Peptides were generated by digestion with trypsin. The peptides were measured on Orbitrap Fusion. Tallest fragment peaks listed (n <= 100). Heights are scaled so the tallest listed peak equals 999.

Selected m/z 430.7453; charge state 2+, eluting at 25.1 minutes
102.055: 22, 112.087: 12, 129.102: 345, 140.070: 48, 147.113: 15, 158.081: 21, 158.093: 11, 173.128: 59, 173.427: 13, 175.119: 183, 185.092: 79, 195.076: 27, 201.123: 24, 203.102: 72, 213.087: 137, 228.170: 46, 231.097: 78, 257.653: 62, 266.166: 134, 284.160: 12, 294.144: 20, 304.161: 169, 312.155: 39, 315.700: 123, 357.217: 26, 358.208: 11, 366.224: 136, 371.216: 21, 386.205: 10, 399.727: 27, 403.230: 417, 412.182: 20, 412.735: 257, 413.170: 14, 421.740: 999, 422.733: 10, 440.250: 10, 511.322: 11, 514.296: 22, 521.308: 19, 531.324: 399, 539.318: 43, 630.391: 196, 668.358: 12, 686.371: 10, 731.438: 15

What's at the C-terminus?
Arginine (R)

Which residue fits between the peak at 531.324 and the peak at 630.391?
The observed gap, 99.067, agrees with the residue mass of valine (V), 99.068.

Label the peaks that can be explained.
102.06 a1+
112.09 imm R-NH3
158.09 y1-NH3+
173.13 int. TV-CO
175.12 y1+
201.12 int. TV
203.10 a2+
213.09 b2-H2O+
228.17 int. VK
231.10 b2+
257.65 y4-NH3++
266.17 y4++
304.16 y2+
312.16 b3-H2O+
315.70 y5++
357.22 y6-H2O++
366.22 y6++
386.21 y3-NH3+
403.23 y3+
421.74 prec-H2O++
440.25 b4-H2O+
514.30 y4-NH3+
531.32 y4+
539.32 b5-H2O+
630.39 y5+
668.36 b6-H2O+
686.37 b6+
731.44 y6+

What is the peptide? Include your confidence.
ETVKVER
ID confidence: 0.99

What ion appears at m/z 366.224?
The peak at m/z 366.224 is y6++: the last 6 residues (TVKVER), charge 2+.

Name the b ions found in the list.
b2 and b6.

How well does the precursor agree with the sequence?
m/z (calc) = 430.7454; error = -0.3 ppm.